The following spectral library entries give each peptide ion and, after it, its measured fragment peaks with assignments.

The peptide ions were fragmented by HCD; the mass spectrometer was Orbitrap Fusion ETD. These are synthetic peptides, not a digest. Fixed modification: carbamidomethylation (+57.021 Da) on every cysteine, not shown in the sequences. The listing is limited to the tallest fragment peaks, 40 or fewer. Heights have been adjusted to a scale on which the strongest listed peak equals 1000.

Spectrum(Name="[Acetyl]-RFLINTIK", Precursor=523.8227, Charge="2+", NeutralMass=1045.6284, peaks=[
    (120.081, 348, "imm. F"),
    (129.102, 470, "y1-H2O"),
    (130.087, 294, "y1-NH3"),
    (136.076, 98),
    (147.113, 702, "y1"),
    (175.119, 113),
    (178.219, 99),
    (199.119, 48, "b1"),
    (205.096, 84),
    (243.116, 121),
    (260.196, 203, "y2"),
    (261.159, 79, "int FL"),
    (282.112, 114),
    (310.692, 114),
    (311.194, 182),
    (361.245, 76, "y3"),
    (371.223, 153),
    (380.231, 70),
    (385.221, 179, "b6-H2O 2+"),
    (387.270, 70),
    (394.229, 192, "b6 2+"),
    (427.766, 94),
    (459.271, 157, "b3"),
    (475.286, 89, "y4"),
    (501.244, 81),
    (501.810, 78),
    (514.819, 277, "precursor-H2O 2+"),
    (515.311, 312, "precursor-NH3 2+"),
    (534.339, 84),
    (572.357, 273, "b4"),
    (620.377, 152),
    (621.378, 198),
    (686.398, 440, "b5"),
    (743.427, 163),
    (759.464, 184),
    (769.437, 221, "b6-H2O"),
    (787.446, 1000, "b6"),
    (856.504, 113),
    (872.536, 348, "a7"),
    (900.534, 413, "b7")
])
Estimated confidence: very likely